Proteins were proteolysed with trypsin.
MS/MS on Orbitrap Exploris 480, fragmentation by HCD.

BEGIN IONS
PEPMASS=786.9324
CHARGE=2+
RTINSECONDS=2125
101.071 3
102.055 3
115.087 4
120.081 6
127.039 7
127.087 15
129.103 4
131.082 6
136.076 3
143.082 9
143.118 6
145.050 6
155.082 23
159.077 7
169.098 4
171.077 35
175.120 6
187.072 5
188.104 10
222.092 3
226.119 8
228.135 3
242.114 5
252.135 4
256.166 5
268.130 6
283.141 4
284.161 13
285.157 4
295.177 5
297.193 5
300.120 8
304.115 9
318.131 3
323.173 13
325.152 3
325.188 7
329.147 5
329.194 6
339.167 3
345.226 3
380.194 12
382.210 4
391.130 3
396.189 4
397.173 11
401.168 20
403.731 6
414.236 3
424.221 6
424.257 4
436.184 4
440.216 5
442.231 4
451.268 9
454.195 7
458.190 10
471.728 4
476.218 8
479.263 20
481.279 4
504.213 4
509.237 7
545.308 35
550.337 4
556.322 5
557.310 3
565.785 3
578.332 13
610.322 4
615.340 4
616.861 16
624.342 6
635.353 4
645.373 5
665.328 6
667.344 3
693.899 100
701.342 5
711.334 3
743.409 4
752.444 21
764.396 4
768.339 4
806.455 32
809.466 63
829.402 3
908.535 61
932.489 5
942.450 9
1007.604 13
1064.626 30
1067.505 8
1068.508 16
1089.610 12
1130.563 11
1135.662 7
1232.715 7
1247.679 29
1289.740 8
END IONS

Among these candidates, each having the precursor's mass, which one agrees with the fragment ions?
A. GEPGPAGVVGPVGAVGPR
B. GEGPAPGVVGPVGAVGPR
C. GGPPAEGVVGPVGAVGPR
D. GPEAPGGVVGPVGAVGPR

GEPGPAGVVGPVGAVGPR, labeled A.

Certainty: 99%
What each peak is: 693.899 is y16^2 | 809.466 is y9 | 908.535 is y10 | 1064.626 is y12 | 752.444 is y8 | 479.263 is internal PGPAGV | 616.861 is y14^2 | 323.173 is internal PGPA | 1007.604 is y11 | 380.194 is internal PGPAG | 1289.740 is y15 | 226.119 is internal GPA | 1232.715 is y14 | 1135.662 is y13 | 159.077 is a2 | 325.188 is internal PAGV | 509.237 is b6 | 329.194 is y3 | 175.120 is y1 | 665.328 is b8 | 256.166 is internal GVV | 645.373 is y15^2 | 187.072 is b2 | 556.322 is y6 | 481.279 is internal PAGVVG | 285.157 is internal GAVG | 283.141 is internal GPAG | 252.135 is internal PGP | 764.396 is b9 | 424.257 is internal PAGVV | 228.135 is internal AGV | 102.055 is E immonium